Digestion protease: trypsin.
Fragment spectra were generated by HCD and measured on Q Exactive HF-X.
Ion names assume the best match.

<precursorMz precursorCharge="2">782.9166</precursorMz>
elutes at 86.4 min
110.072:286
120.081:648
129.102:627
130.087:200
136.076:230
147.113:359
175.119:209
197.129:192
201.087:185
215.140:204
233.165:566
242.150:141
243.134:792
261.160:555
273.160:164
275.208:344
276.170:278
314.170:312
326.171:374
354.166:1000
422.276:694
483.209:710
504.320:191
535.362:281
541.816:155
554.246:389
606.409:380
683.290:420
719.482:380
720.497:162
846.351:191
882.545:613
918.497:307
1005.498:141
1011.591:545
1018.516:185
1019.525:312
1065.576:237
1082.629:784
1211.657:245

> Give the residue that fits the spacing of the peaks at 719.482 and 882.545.
The spacing comes out at 163.063. That corresponds to tyrosine (Y), residue mass 163.063.

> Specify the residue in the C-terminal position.
Lysine [K].

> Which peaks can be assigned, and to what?
| m/z | ion |
|---|---|
| 147.113 | y1 |
| 275.208 | y2 |
| 422.276 | y3 |
| 535.362 | y4 |
| 719.482 | y6 |
| 882.545 | y7 |
| 1011.591 | y8 |
| 1082.629 | y9 |
| 541.816 | y9^2 |
| 1211.657 | y10 |
| 354.166 | b3 |
| 483.209 | b4 |
| 554.246 | b5 |
| 683.290 | b6 |
| 846.351 | b7 |
| 129.102 | y1-18 |
| 130.087 | y1-17 |
| 326.171 | a3 |
| 201.087 | int EA |
| 215.140 | int EL-28 |
| 233.165 | int IF-28 |
| 243.134 | int EL |
| 261.160 | int IF |
| 276.170 | int FK |
| 314.170 | int LEA |
| 120.081 | immonium F |
| 136.076 | immonium Y |

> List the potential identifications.
[-17.0265]-QELEAEYLAIFKK
ID confidence: 0.99
Other contenders: none

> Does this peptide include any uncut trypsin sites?
1, namely after K12.